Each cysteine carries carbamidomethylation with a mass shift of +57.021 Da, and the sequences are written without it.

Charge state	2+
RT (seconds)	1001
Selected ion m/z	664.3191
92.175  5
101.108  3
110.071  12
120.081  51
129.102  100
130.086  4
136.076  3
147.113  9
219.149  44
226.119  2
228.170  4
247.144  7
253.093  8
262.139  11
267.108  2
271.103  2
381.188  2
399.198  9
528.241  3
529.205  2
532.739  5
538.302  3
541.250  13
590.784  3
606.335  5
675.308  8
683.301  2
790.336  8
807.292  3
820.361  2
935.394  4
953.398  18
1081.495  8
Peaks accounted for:
m/z 101.108: imm. K
m/z 110.071: imm. H
m/z 120.081: imm. F
m/z 129.102: y1-H2O
m/z 130.086: y1-NH3
m/z 136.076: imm. Y
m/z 147.113: y1
m/z 219.149: a2
m/z 228.170: internal-VK
m/z 247.144: b2
m/z 253.093: internal-HD
m/z 262.139: y2
m/z 267.108: internal-EH
m/z 381.188: y3-H2O
m/z 399.198: y3
m/z 528.241: y4
m/z 529.205: internal-DFEH
m/z 532.739: y8-NH3²⁺
m/z 538.302: b4
m/z 541.250: y8²⁺
m/z 590.784: y9²⁺
m/z 675.308: y5
m/z 790.336: y6
m/z 935.394: y7-H2O
m/z 953.398: y7
m/z 1081.495: y8
Best hit: FVKYDFEHDK [high]
Modifications: none | Molecular formula: C63H86N14O18 | Precursor mass error: -0.6 ppm | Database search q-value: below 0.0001 | Source protein: Extracellular protein (VSAL_II0252, B6EQM9) | Taxon: Aliivibrio salmonicida | Precursor neutral mass: 1326.624 Da

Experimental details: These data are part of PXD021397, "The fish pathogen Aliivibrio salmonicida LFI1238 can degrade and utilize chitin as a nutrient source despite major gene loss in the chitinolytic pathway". This sample is of Aliivibrio salmonicida LFI1238 origin. Recorded for this sample: strain: LFI1238; medium: minimal medium with 1% beta-chitin as sole carbon source; time: mid-exponential phase. The protein sample was treated with trypsin for digestion. Acquisition: HCD on Q Exactive.